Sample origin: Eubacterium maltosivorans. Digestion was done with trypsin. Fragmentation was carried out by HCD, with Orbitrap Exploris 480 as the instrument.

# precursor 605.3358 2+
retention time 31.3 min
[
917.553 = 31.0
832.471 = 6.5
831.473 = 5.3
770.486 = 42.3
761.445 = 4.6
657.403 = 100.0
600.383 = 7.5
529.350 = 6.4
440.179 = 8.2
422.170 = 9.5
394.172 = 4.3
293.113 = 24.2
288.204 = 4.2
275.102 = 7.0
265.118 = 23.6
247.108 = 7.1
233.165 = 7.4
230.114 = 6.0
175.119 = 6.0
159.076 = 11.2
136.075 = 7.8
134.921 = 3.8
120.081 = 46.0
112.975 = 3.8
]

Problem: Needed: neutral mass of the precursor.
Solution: Mass (neutral) 1208.657 Da, computed as (m/z − 1.00728) × 2.

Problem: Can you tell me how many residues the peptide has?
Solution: A total of 10 residues.

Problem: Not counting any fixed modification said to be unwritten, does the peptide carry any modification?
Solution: No, none to report.

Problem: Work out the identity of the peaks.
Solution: {"y1": 175.119, "y2": 288.204, "y4": 529.350, "y5": 600.383, "y6": 657.403, "y7": 770.486, "y8": 917.553, "b2": 293.113, "b3": 440.179, "b2-H2O": 275.102, "b3-H2O": 422.170, "a2": 265.118, "immonium F": 120.081, "immonium Y": 136.075}

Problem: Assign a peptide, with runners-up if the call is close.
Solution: EYFIGAQILR
Certainty: 99%

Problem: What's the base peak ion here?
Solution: At m/z 657.403: y6, corresponding to the last 6 residues (GAQILR), charge 1+.